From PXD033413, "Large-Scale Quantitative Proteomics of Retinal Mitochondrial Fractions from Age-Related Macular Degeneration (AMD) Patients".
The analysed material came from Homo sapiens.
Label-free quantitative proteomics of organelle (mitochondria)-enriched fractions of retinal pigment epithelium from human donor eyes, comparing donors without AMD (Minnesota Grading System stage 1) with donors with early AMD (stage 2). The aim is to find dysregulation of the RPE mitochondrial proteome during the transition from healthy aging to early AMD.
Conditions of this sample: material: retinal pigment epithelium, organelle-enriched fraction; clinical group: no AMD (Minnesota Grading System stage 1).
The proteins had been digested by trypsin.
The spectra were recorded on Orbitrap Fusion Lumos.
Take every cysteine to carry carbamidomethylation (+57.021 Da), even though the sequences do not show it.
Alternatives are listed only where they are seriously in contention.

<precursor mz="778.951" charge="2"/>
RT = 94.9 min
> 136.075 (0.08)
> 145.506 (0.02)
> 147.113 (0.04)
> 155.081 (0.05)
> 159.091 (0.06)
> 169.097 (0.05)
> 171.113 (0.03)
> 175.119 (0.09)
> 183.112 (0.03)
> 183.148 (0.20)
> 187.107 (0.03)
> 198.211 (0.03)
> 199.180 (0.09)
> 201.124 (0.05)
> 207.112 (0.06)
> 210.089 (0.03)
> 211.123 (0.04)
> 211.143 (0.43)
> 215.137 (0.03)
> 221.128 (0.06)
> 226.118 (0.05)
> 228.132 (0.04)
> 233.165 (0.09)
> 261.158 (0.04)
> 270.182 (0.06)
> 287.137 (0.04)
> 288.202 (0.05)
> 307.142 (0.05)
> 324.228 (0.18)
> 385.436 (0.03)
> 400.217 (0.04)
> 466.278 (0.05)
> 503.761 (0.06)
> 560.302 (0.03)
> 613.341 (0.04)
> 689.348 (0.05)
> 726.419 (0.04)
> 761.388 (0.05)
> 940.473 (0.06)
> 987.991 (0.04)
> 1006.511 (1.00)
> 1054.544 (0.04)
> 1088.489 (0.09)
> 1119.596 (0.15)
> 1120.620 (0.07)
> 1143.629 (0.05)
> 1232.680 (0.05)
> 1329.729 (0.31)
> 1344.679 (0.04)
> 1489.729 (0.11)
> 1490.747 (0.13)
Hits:
  KVPIIPMFTQNIR	99%
Modified residues: none; Formula: C72H121N19O17S; Intensity explained: 53%; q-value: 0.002; Source protein: DGAT1/2-independent enzyme synthesizing storage lipids (TMEM68, Q96MH6); Specificity: one end was not made by the enzyme; Order taken from the database: K1-V2, P6-N11
Fragment matches:
- 1006.511: y8
- 211.143: b2-17
- 1329.729: y11
- 324.228: int PII
- 1119.596: y9
- 175.119: y1
- 503.761: y8^2+
- 288.202: y2
- 761.388: y6-17
- 1232.680: y10
- 228.132: int NI
- 613.341: y5-18
- 560.302: y9^2+